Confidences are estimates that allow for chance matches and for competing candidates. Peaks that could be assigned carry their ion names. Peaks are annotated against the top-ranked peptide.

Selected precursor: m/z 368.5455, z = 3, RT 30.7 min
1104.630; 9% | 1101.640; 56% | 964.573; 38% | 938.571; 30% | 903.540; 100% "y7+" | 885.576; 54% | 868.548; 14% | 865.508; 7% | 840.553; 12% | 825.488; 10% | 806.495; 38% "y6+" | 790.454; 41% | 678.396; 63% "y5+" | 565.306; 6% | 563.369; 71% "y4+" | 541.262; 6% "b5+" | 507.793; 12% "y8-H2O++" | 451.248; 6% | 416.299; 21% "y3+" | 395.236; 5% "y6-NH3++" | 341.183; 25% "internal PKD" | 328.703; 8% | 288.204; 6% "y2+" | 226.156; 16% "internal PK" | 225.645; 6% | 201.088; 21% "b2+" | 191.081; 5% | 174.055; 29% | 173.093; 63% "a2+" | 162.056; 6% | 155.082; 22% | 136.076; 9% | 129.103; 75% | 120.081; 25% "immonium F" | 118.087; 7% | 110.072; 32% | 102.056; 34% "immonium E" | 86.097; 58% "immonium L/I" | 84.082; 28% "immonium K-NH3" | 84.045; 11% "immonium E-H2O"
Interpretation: AEPKDFKRI
Confidence: 99%
Modifications: none
Precursor mass error: +1.1 ppm
Share of listed intensity explained: 55%
Cleavages seen: 6 of 8
From protein: Protein unc-13 homolog A (UNC13A, Q9UPW8)
Organism: Homo sapiens

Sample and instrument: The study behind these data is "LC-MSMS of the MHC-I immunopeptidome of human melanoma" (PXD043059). The sample originates from Homo sapiens. The sample: extract: MHC class I immunoprecipitated peptides. No digest: the peptides were measured without adding a protease. Instrument of acquisition: orbitrap.